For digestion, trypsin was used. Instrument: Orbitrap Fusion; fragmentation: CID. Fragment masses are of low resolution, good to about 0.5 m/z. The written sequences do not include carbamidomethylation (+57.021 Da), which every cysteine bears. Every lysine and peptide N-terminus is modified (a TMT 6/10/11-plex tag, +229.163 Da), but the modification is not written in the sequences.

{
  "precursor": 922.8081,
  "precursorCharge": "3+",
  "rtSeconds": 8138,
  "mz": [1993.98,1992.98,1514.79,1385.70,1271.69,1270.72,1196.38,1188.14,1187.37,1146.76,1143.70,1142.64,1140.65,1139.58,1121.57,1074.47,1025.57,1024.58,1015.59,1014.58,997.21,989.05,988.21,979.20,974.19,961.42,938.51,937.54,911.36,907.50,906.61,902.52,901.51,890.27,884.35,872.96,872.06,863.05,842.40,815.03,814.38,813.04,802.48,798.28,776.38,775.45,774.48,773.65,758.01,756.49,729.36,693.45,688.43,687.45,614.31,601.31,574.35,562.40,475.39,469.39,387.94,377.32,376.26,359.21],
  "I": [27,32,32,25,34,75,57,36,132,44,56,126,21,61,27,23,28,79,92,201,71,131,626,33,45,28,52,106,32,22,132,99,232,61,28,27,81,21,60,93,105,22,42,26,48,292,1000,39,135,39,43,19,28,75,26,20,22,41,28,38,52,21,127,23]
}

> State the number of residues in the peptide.
Its length is 20 residues.

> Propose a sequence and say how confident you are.
ESQIDVLQQDELDSYPDSVK
Chance of being right: 99%
Runners-up: none

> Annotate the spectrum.
| m/z | ion |
|---|---|
| 359.21 | b1 |
| 376.26 | y1 |
| 377.32 | y1 iso1 |
| 387.94 | y5(2+) |
| 469.39 | y6(2+) |
| 475.39 | y2 |
| 562.40 | y3 |
| 574.35 | b3 |
| 687.45 | b4 |
| 688.43 | b4 iso1 |
| 756.49 | y5-18 |
| 758.01 | b11(2+) |
| 774.48 | y5 |
| 775.45 | y5 iso1 |
| 802.48 | b5 |
| 813.04 | y12(2+) |
| 814.38 | b12(2+) |
| 863.05 | b13-18(2+) |
| 872.06 | b13(2+) |
| 901.51 | b6 |
| 902.52 | b6 iso1 |
| 906.61 | b14-18(2+) |
| 937.54 | y6 |
| 938.51 | y6 iso1 |
| 974.19 | y15-18(2+) |
| 988.21 | b15-18(2+) |
| 997.21 | b15(2+) |
| 1014.58 | b7 |
| 1015.59 | b7 iso1 |
| 1024.58 | y7 |
| 1025.57 | y7 iso1 |
| 1121.57 | y8-18 |
| 1139.58 | y8 |
| 1140.65 | y8 iso1 |
| 1142.64 | b8 |
| 1143.70 | b8 iso1 |
| 1146.76 | b18(2+) |
| 1187.37 | b19-18(2+) |
| 1270.72 | b9 |
| 1271.69 | b9 iso1 |
| 1385.70 | b10 |
| 1514.79 | b11 |
| 1992.98 | b15 |
| 1993.98 | b15 iso1 |

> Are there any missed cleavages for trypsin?
None were missed.

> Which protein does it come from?
Nectin-3 (NECTIN3, Q9NQS3), residues 452 to 471.